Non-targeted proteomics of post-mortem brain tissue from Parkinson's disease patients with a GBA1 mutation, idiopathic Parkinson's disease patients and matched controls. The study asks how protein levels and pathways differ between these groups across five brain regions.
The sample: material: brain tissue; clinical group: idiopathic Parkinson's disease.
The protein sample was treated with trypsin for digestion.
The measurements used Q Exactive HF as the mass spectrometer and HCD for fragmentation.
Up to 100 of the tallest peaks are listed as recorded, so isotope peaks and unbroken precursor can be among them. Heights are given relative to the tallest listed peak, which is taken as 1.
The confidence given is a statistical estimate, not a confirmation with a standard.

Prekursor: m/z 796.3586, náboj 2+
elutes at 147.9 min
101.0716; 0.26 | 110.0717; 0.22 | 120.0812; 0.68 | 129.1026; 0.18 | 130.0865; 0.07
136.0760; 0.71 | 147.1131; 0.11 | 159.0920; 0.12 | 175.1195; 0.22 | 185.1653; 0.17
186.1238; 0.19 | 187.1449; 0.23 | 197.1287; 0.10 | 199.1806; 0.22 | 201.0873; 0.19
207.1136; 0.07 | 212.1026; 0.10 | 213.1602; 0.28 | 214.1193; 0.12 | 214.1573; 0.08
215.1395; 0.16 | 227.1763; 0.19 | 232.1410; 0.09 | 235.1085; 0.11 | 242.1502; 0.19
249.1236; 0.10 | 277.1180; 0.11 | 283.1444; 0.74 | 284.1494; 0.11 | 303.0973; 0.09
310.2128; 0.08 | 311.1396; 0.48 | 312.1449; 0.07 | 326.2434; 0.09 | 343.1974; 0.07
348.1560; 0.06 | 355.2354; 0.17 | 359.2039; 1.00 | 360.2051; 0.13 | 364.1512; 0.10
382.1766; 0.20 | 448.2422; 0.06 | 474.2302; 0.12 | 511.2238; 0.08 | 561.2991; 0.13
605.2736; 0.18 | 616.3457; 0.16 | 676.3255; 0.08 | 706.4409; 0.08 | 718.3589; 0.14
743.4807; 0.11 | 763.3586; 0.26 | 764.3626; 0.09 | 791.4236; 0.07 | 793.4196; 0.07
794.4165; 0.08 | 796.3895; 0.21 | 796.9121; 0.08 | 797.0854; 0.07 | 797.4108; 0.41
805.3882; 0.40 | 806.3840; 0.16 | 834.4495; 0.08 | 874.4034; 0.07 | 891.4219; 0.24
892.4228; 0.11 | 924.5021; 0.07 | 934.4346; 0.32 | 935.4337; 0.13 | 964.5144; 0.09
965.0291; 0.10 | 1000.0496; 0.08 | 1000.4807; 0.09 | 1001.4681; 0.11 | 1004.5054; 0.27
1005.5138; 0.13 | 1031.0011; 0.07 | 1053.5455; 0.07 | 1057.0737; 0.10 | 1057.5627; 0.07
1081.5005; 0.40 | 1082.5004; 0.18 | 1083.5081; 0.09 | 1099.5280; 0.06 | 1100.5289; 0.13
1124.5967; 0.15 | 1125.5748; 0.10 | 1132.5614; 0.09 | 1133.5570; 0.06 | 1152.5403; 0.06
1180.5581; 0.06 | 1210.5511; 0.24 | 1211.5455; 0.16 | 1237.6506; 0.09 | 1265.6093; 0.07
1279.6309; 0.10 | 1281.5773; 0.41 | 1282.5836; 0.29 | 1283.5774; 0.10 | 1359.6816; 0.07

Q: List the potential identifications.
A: FYAEFESLMDPSR (prob. 99%)

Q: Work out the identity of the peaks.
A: {"120.08": "immonium F", "136.08": "immonium Y", "175.12": "y1", "201.09": "internal-AE", "207.11": "internal-YA-CO", "235.11": "internal-YA", "249.12": "internal-EF-CO", "277.12": "internal-EF", "283.14": "a2", "284.15": "a2 13C", "311.14": "b2", "312.14": "b2 13C", "348.16": "internal-AEF", "359.20": "y3", "360.21": "y3 13C", "364.15": "internal-YAE", "382.18": "b3", "474.23": "y4", "511.22": "b4", "605.27": "y5", "718.36": "y6", "805.39": "y7", "934.43": "y8", "935.43": "y8 13C", "1081.50": "y9", "1082.50": "y9 13C", "1083.51": "y9 13C2", "1210.55": "y10", "1211.55": "y10 13C", "1281.58": "y11", "1282.58": "y11 13C", "1283.58": "y11 13C2"}